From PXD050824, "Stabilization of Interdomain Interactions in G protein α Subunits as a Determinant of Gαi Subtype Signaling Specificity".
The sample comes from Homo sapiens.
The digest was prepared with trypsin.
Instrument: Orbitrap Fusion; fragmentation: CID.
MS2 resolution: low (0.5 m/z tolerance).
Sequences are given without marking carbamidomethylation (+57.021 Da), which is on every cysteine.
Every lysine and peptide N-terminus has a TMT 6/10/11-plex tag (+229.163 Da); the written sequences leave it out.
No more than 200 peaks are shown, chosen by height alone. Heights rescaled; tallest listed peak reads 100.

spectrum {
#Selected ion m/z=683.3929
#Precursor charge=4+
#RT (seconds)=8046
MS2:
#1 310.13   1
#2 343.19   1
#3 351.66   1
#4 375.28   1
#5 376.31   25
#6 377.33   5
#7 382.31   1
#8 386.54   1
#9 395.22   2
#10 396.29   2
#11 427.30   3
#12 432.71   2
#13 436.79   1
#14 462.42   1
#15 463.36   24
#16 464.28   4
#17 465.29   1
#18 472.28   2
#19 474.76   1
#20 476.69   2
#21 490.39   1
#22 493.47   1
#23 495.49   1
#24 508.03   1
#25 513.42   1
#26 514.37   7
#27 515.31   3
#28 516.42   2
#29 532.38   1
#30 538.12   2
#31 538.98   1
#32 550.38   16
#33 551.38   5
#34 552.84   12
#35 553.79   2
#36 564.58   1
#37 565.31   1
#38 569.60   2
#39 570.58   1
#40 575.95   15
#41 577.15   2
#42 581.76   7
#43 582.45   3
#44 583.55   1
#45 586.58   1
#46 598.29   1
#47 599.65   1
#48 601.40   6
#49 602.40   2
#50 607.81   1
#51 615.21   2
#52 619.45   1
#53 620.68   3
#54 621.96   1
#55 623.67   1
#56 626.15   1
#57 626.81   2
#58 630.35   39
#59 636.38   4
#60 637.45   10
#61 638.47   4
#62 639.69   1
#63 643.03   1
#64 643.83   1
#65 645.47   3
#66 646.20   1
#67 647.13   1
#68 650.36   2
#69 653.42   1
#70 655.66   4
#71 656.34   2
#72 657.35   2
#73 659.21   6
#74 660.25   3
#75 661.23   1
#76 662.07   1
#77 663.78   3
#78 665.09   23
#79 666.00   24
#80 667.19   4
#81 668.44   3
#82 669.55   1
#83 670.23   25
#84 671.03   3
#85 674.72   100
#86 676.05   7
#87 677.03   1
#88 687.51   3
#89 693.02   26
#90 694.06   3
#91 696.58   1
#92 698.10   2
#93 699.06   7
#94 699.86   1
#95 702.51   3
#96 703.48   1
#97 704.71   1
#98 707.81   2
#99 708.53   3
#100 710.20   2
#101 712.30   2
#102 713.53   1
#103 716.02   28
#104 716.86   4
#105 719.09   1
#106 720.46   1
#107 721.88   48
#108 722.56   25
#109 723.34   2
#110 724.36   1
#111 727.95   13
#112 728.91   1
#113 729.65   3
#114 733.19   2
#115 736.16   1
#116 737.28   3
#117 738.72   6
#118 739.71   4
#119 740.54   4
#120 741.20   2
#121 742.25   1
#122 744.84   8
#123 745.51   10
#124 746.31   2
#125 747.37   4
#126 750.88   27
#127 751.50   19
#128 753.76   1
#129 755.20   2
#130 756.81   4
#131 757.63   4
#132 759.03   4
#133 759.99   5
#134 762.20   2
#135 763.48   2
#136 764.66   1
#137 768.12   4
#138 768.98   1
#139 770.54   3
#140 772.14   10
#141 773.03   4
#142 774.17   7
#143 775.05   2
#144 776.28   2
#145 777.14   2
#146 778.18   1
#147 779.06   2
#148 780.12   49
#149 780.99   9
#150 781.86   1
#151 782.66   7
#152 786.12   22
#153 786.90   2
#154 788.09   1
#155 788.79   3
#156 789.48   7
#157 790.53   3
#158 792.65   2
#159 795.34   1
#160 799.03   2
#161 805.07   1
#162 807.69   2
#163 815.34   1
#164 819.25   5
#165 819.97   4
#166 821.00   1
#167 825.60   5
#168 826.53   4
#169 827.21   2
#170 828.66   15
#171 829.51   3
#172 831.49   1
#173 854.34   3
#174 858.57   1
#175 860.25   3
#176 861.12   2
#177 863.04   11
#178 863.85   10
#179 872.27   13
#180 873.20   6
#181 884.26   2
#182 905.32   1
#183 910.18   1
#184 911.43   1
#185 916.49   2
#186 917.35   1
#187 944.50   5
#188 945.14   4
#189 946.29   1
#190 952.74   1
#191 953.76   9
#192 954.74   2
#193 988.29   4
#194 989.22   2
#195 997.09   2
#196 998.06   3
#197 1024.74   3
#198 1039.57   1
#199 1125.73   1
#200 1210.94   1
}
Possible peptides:
- LKEALNSLSQLSYSTSSSK - almost certain
Chemical formula: C111[13C]12H207N26[15N]3O39
Theoretical neutral mass: 2729.5420 Da
Mass error: +0.2 ppm
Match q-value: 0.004
From protein: Ankycorbin (RAI14, Q9P0K7)
Residues: 894-912
Species: Homo sapiens
Precursor neutral mass: 2729.542 Da
Residues whose order the peaks leave open: L1-Q10, S14-T15
Annotation:
376.31 y1
377.33 y1 iso1
463.36 y2
464.28 y2 iso1
550.38 y3
551.38 y3 iso1
637.45 y4
638.47 y4 iso1
772.14 b10²⁺
825.60 y6
828.66 b11²⁺
863.04 b12-H2O²⁺
872.27 b12²⁺
953.76 b13²⁺